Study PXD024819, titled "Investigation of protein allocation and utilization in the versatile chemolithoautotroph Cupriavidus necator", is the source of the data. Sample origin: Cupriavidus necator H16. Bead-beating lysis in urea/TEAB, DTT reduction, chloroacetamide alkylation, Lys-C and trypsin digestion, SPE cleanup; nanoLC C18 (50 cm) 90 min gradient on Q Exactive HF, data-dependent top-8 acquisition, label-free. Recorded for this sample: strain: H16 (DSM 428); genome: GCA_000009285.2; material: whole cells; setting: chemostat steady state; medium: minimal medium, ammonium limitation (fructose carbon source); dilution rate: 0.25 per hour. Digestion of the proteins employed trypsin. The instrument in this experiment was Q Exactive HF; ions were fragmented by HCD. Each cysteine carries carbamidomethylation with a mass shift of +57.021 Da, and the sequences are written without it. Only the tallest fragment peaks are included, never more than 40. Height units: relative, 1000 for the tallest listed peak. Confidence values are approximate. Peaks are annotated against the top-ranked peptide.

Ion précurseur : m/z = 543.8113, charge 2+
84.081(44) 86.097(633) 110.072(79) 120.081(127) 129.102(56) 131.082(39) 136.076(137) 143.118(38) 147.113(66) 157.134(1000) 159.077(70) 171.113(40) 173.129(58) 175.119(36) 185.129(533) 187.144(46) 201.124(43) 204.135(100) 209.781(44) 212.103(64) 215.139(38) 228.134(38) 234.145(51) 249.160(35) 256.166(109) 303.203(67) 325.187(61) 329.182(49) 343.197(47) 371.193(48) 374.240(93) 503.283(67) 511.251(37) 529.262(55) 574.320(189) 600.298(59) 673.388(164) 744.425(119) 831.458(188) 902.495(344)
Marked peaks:
84.081	imm. K-NH3
86.097	imm. L/I
129.102	y1-H2O
131.082	int. AS-CO
143.118	int. AV-CO
147.113	y1
157.134	a2
159.077	int. AS
171.113	int. AV
185.129	b2
204.135	y2
228.134	int. AVG
256.166	b3
303.203	y3
325.187	b4-H2O
329.182	int. ASAV
343.197	b4
371.193	int. AVAE
374.240	y4
503.283	y5
574.320	y6
673.388	y7
744.425	y8
831.458	y9
902.495	y10
Possible peptides:
#1 AIASAVAEAVGK, probability 99%
PTMs: none; Monoisotopic mass: 1085.6081 Da; Precursor error: -0.0 ppm; Explained intensity: 82%; Protein match: Pyrroline-5-carboxylate reductase (proC, Q0K740); Protein positions: 149-160; Organism: Cupriavidus necator; Observed mass: 1085.608 Da; Residues the ladder does not order: A1-I2